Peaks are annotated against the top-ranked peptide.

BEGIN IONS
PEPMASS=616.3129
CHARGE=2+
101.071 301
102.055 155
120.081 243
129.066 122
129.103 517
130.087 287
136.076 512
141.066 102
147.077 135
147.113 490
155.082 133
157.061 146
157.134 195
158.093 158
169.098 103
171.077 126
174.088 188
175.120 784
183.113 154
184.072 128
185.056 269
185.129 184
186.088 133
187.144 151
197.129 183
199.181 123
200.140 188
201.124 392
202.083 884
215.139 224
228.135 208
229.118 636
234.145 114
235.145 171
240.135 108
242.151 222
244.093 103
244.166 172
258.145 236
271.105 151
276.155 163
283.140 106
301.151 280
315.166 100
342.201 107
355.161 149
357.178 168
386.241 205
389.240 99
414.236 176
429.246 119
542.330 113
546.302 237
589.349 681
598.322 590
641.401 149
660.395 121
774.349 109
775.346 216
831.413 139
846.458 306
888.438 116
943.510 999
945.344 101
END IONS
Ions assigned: 147.11 = y1 +K, 276.16 = y2 +E, 389.24 = y3 +L, 660.40 = y6 +ASL, 846.46 = y8 +GE, 943.51 = y9 +P, 202.08 = b2 +NS, 129.10 = y1-18, 130.09 = y1-17, 258.15 = y2-18, 184.07 = b2-18, 185.06 = b2-17, 271.11 = b3-18, 174.09 = a2, 355.16 = int. PGEA, 102.06 = immonium E
Best hit: NSSPGEASLLEK
Assignment confidence: 99%
Mods: none | Calculated mass: 1230.6092 Da | Precursor mass error: +1.7 ppm | Intensity explained: 33% | Bonds covered: 7 of 11 | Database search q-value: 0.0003 | Protein match: Nucleolar protein 8 (NOL8, Q76FK4) | Position in protein: 1097-1108 | Organism: Homo sapiens | Residues the ladder does not order: N1-S2, G5-E6, A7-L9

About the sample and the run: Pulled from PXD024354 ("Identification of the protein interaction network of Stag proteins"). organism=Homo sapiens. Sample conditions: strain: HCT116 RAD21-mAID-mClover OsTIR1; material: chromatin-bound protein immunoprecipitate. Enzyme used for proteolysis: trypsin. Data acquired on Q Exactive. Fragment peaks have been charge-reduced to 1+ wherever their charge could be determined.